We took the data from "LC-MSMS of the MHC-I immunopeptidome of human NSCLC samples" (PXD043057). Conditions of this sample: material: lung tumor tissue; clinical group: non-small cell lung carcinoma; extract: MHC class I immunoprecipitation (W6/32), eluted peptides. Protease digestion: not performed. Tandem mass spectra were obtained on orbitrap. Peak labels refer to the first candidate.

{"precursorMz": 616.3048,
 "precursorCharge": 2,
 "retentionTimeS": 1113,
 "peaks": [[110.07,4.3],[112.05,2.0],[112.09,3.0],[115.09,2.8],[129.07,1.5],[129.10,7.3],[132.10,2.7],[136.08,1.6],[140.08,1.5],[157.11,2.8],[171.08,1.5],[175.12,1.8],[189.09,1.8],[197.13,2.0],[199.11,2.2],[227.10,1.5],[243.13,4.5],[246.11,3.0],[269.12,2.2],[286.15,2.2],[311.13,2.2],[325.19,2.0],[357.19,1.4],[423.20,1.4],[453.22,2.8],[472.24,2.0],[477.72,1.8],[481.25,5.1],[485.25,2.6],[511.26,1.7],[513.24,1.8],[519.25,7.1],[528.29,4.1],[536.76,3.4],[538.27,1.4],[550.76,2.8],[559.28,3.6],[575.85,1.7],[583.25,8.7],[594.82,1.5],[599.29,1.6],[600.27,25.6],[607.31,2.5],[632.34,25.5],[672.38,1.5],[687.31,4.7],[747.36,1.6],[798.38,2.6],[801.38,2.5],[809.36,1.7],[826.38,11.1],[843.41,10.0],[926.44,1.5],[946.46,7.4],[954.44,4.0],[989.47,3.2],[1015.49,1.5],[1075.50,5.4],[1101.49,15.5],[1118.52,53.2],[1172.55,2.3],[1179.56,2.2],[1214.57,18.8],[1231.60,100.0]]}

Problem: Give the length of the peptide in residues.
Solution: Residue count: 10.

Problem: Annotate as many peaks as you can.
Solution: 132.10 = y1 | 632.34 = y5 | 747.36 = y6 | 946.46 = y8 | 1075.50 = y9 | 286.15 = b2 | 357.19 = b3 | 485.25 = b4 | 600.27 = b5 | 687.31 = b6 | 843.41 = b7 | 550.76 = b9 2+ | 243.13 = y2-H2O | 269.12 = b2-NH3 | 583.25 = b5-NH3 | 826.38 = b7-NH3 | 954.44 = b8-NH3 | 477.72 = b8-NH3 2+ | 1231.60 = precursor | 112.09 = imm. R-NH3

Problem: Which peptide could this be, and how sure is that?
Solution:
- REAQDSRQEL | very strong, 99%

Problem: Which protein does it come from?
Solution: Caspase recruitment domain-containing protein 10 (CARD10, Q9BWT7), residues 326 to 335.